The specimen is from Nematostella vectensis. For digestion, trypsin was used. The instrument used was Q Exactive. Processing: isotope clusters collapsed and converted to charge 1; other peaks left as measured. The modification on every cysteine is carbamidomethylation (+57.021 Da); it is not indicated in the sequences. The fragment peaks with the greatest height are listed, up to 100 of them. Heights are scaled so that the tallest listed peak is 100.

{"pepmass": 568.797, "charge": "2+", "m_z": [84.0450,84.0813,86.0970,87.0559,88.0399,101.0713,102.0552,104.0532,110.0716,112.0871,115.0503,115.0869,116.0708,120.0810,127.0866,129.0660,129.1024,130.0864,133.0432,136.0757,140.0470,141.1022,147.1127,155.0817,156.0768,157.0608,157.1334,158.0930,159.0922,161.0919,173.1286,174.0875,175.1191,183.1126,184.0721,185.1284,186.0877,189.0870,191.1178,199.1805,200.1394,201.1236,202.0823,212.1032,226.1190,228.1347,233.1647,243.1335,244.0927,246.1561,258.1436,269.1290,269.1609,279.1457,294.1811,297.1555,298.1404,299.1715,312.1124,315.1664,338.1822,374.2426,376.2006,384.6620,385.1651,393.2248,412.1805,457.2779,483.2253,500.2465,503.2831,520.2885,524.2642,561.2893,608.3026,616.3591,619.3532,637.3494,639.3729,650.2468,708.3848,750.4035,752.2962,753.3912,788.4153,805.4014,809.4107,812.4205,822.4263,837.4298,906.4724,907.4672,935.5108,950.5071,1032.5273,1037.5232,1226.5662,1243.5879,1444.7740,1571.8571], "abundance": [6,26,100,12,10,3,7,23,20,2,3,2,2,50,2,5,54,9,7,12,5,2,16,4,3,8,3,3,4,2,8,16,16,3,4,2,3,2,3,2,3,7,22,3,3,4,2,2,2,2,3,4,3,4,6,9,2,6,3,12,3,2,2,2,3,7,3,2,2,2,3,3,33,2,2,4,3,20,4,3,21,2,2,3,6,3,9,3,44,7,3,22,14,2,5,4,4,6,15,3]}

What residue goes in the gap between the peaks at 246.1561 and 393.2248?
The difference is 147.0687, which corresponds to phenylalanine (F), residue mass 147.0684.

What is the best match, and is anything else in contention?
  NSLNAIMFAR 99%

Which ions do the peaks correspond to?
86.0970 (Imm-L/I), 87.0559 (a1), 104.0532 (Imm-M), 112.0871 (Imm-R-NH3), 120.0810 (Imm-F), 157.1334 (int(AI-CO)), 158.0930 (y1-NH3), 173.1286 (int(SL-CO)), 174.0875 (a2), 175.1191 (y1), 183.1126 (int(SL-H2O)), 184.0721 (b2-H2O), 185.1284 (int(AI)), 186.0877 (int(NA)), 200.1394 (int(LN-CO)), 201.1236 (int(SL)), 202.0823 (b2), 228.1347 (int(LN)), 246.1561 (y2), 297.1555 (b3-H2O), 298.1404 (b3-NH3), 299.1715 (int(LNA)), 315.1664 (b3), 376.2006 (y3-NH3), 393.2248 (y3), 412.1805 (b4-NH3), 483.2253 (b5-NH3), 500.2465 (b5), 524.2642 (y4), 637.3494 (y5), 708.3848 (y6), 805.4014 (y7-NH3), 822.4263 (y7), 935.5108 (y8)

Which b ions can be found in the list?
b2, b3 and b5.

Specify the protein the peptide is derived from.
Acyl-coenzyme A oxidase (NEMVEDRAFT_v1g237514, A7STV6), residues 120 to 129.